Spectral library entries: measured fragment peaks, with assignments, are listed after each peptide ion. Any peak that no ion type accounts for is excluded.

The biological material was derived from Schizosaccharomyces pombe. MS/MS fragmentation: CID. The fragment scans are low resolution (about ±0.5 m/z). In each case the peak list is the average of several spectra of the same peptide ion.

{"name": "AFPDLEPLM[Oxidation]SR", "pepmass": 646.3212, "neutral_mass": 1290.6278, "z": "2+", "Mz": [537.3, 544.2, 611.1, 619.3, 620.2, 673.3, 674.4, 748.4, 861.5, 1073.5], "ab": [999, 33, 191, 201, 39, 90, 20, 60, 30, 43], "ion": ["y9^2+", "b5", "y10^2+", "y5", "y5 isotope", "b6", "b6 isotope", "y6", "y7", "y9"]}
Confidence: 99%

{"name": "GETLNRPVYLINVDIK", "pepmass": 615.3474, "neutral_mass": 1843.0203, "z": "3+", "Mz": [260.3, 425.4, 434.4, 489.3, 506.9, 516.0, 563.5, 572.5, 587.5, 588.5, 589.5, 629.0, 701.5, 702.5, 722.5, 735.7, 779.0, 784.1, 793.2, 814.6, 829.7, 849.4, 977.5], "ab": [144, 116, 120, 106, 144, 199, 576, 814, 197, 999, 279, 293, 803, 143, 517, 166, 224, 312, 188, 195, 623, 266, 154], "ion": ["y2", "b8-18^2+", "b8^2+", "y8^2+", "b9-18^2+", "b9^2+", "b10-18^2+", "b10^2+", "y10^2+", "y5", "y5 isotope", "b11^2+", "y6", "y6 isotope", "y12^2+", "b13^2+", "y13^2+", "b14-18^2+", "b14^2+", "y7", "y14^2+", "b15^2+ or b8-18", "y8"]}
Confidence: 99%

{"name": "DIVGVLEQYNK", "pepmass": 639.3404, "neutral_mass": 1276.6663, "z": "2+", "Mz": [328.2, 385.2, 424.2, 466.3, 484.3, 525.4, 552.3, 597.3, 664.3, 681.4, 726.4, 777.4, 794.4, 854.4, 933.4, 950.5, 1017.5, 1049.5], "ab": [120, 123, 214, 109, 605, 569, 228, 375, 102, 519, 261, 304, 999, 238, 117, 584, 325, 177], "ion": ["b3", "b4", "y3", "b5-18", "b5", "y9^2+", "y4", "b6", "y5-17", "y5", "b7", "y6-17", "y6", "b8", "y8-17", "y8", "b9", "y9"]}
Confidence: 99%